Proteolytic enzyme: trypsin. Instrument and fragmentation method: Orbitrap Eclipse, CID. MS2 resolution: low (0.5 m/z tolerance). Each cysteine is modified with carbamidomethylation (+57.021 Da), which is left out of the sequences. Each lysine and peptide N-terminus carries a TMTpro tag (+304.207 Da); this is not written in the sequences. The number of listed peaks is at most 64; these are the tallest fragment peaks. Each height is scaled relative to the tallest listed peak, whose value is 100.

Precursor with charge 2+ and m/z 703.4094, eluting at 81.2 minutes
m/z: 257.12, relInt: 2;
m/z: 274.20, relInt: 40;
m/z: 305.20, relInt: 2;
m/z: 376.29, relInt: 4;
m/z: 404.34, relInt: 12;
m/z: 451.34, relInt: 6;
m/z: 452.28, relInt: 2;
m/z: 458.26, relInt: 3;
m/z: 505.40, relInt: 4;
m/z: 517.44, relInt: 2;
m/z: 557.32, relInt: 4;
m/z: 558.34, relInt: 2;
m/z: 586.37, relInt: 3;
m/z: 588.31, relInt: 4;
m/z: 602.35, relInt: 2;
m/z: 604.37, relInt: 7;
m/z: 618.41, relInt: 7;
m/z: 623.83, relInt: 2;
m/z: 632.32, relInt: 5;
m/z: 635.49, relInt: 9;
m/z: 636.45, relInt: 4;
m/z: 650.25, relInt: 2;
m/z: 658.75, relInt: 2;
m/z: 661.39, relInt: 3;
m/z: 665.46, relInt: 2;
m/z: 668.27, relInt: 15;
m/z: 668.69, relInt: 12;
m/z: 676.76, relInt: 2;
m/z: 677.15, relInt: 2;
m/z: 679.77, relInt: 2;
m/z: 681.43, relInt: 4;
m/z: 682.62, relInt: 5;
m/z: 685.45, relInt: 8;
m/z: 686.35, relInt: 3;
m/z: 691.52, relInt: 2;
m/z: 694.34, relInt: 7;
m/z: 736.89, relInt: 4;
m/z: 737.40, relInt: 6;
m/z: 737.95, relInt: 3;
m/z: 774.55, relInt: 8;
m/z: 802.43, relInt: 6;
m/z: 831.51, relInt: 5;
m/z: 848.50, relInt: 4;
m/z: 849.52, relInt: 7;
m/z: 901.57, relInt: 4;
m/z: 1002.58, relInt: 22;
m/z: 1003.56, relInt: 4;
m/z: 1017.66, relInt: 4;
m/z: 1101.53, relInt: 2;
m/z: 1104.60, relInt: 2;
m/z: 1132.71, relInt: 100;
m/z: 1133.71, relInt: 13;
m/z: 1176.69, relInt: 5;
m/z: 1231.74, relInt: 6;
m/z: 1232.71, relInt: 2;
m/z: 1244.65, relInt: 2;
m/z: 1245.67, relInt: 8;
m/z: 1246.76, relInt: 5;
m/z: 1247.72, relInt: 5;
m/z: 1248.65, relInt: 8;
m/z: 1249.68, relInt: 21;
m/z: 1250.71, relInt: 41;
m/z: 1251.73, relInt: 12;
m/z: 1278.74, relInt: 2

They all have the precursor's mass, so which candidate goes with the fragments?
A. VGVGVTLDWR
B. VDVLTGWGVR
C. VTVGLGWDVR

VTVGLGWDVR, choice C. Match counts for b and y ions: 3 for A, 7 for B and 15 for C.

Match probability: 0.99
Assigned peaks:
- y2, 274.20
- a1, 376.29
- b1, 404.34
- y8^2, 451.34
- b2, 505.40
- y4-18, 557.32
- b3-18, 586.37
- b3, 604.37
- y5, 632.32
- b4, 661.39
- b5, 774.55
- y7, 802.43
- b6, 831.51
- y8, 901.57
- y9, 1002.58
- y9+i, 1003.56
- b7, 1017.66
- b8, 1132.71
- b8+i, 1133.71
- b9, 1231.74
- b9+i, 1232.71